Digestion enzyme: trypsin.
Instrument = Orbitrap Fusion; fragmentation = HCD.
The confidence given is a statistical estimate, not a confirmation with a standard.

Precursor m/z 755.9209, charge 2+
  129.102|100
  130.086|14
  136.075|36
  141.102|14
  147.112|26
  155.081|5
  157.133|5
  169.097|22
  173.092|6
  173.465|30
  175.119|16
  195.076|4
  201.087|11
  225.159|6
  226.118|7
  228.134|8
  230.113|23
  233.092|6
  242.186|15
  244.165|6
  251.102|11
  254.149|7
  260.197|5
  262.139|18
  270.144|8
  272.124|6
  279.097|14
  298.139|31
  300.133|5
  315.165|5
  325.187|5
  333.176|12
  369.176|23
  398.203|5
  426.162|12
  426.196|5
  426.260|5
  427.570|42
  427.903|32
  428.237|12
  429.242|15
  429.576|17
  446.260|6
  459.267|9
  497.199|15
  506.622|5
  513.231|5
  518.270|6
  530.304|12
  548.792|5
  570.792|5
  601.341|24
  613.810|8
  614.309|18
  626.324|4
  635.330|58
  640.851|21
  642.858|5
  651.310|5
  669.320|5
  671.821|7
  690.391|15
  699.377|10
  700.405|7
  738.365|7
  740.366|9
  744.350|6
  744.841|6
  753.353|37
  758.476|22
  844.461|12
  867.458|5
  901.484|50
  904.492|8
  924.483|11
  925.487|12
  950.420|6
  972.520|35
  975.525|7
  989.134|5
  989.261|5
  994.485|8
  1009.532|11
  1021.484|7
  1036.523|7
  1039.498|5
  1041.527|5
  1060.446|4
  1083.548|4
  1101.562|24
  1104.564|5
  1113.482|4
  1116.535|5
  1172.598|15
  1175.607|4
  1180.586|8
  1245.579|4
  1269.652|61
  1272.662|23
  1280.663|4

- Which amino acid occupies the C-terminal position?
  Arginine [R].

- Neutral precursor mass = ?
  1509.827 Da = 2 × (m/z − 1.00728).

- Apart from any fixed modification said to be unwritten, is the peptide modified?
  Negative.

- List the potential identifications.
  - LKPAEAGSGVAAGGAVR (prob. 99%)

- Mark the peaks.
  175.119 = y1+ | 225.159 = b2-NH3+ | 228.134 = int. GVA | 242.186 = b2+ | 272.124 = int. AEA | 298.139 = int. PAE | 315.165 = int. SGVA | 369.176 = int. PAEA | 426.196 = int. PAEAG | 459.267 = y5+ | 513.231 = int. PAEAGS | 530.304 = y6+ | 601.341 = y7+ | 626.324 = y15-H2O++ | 635.330 = y15++ | 699.377 = y16++ | 700.405 = y8+ | 844.461 = y10+ | 901.484 = y11+ | 972.520 = y12+ | 1083.548 = y13-H2O+ | 1101.562 = y13+ | 1172.598 = y14+ | 1269.652 = y15+

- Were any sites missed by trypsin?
  Missed cleavages: none.

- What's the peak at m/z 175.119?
  The ion at m/z 175.119 is y1+, corresponding to the last residue (R), charge 1+.